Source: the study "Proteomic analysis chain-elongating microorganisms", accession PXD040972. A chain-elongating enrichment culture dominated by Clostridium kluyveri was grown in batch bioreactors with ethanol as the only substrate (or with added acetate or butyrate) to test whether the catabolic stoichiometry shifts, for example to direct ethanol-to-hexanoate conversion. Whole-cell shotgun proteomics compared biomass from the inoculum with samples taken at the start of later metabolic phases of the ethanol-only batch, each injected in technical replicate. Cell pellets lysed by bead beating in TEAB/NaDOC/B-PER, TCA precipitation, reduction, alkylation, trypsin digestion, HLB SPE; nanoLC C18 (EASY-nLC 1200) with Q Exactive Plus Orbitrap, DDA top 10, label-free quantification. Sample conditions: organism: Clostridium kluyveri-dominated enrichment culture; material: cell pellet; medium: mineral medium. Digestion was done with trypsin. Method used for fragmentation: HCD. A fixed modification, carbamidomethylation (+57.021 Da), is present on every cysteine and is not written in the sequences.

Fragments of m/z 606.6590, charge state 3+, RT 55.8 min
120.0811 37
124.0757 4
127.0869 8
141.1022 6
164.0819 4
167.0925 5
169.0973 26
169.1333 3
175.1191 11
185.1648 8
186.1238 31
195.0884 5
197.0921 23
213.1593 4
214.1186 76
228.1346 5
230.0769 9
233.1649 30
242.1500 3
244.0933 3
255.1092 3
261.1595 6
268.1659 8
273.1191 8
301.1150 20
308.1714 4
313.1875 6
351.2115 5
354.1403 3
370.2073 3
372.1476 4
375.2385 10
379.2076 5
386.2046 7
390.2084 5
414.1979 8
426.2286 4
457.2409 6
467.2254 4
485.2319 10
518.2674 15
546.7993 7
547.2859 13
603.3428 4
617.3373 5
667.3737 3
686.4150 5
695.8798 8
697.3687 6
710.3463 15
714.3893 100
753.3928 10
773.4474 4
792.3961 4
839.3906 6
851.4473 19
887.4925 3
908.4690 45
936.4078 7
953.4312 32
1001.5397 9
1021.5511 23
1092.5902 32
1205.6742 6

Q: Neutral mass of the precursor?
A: Neutral mass = 3 × (m/z − 1.00728) = 1816.955 Da.

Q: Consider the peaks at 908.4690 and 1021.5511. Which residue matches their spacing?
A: The gap amounts to 113.0821; the matching residue is leucine or isoleucine (L/I) at residue mass 113.0841.

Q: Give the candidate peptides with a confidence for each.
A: VNVN[Deamidated]GGAIALGHPVGASGAR [confident, 99%]

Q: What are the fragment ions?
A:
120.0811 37 ?
124.0757 4 ?
127.0869 8 ?
141.1022 6 ?
164.0819 4 ?
167.0925 5 internal GH-CO
169.0973 26 ?
169.1333 3 ?
175.1191 11 y1
185.1648 8 ?
186.1238 31 a2
195.0884 5 internal GH
197.0921 23 b2-NH3
213.1593 4 ?
214.1186 76 b2
228.1346 5 internal VGA
230.0769 9 internal N[Deamidated]GG
233.1649 30 ?
242.1500 3 internal GAI
244.0933 3 ?
255.1092 3 ?
261.1595 6 ?
268.1659 8 ?
273.1191 8 internal GASG
301.1150 20 internal N[Deamidated]GGA
308.1714 4 internal LGH
313.1875 6 b3
351.2115 5 ?
354.1403 3 ?
370.2073 3 ?
372.1476 4 ?
375.2385 10 ?
379.2076 5 internal ALGH
386.2046 7 ?
390.2084 5 y4
414.1979 8 ?
426.2286 4 y9^2+
457.2409 6 a5
467.2254 4 b5-H2O
485.2319 10 b5
518.2674 15 y6
546.7993 7 y12^2+
547.2859 13 ?
603.3428 4 y13^2+
617.3373 5 y7
667.3737 3 y15^2+
686.4150 5 ?
695.8798 8 y16^2+
697.3687 6 y8-NH3
710.3463 15 ?
714.3893 100 y8
753.3928 10 y17^2+
773.4474 4 ?
792.3961 4 ?
839.3906 6 ?
851.4473 19 y9
887.4925 3 ?
908.4690 45 y10
936.4078 7 ?
953.4312 32 ?
1001.5397 9 ?
1021.5511 23 y11
1092.5902 32 y12
1205.6742 6 y13